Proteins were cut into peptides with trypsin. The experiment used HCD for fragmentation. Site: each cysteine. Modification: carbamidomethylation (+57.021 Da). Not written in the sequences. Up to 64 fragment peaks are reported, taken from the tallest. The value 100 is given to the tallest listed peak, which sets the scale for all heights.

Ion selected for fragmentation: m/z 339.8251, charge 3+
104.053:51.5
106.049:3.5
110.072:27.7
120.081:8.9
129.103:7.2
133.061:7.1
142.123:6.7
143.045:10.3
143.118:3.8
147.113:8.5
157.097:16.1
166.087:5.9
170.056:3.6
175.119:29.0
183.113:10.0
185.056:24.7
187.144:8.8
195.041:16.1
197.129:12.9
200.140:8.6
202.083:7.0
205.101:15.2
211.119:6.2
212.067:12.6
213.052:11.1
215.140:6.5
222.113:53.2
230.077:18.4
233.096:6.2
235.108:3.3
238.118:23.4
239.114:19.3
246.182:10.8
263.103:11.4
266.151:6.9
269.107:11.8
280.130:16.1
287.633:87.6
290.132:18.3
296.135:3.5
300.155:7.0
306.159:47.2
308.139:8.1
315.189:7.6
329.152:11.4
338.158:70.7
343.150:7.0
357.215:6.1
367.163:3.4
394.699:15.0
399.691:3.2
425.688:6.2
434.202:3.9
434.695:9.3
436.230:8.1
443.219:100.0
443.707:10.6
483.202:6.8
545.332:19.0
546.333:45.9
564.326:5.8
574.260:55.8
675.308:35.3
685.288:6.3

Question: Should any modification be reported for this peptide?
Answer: The answer is no.

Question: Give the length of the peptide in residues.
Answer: It contains 8 residues.

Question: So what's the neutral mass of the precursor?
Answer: Using (m/z − 1.00728) × 3, the mass is 1016.453 Da.

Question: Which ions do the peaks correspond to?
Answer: 175.119 is y1, 306.159 is y2, 443.219 is y3, 222.113 is y3^2, 574.260 is y4, 287.633 is y4^2, 675.308 is y5, 338.158 is y5^2, 394.699 is y6^2, 230.077 is b2, 329.152 is y5-H2O^2, 212.067 is b2-H2O, 213.052 is b2-NH3, 202.083 is a2, 187.144 is int. LT-CO, 197.129 is int. LT-H2O, 205.101 is int. TM-CO, 215.140 is int. LT, 233.096 is int. TM, 269.107 is int. MH, 104.053 is imm M, 110.072 is imm H

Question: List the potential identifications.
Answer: DNLTMHMR
Confidence: 0.99

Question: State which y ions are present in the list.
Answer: y1, y2, y3, y4, y5 and y6.

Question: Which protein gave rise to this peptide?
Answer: Zinc finger protein 64 (ZFP64, Q9NTW7), residues 343 to 350.

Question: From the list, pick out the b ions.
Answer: b2.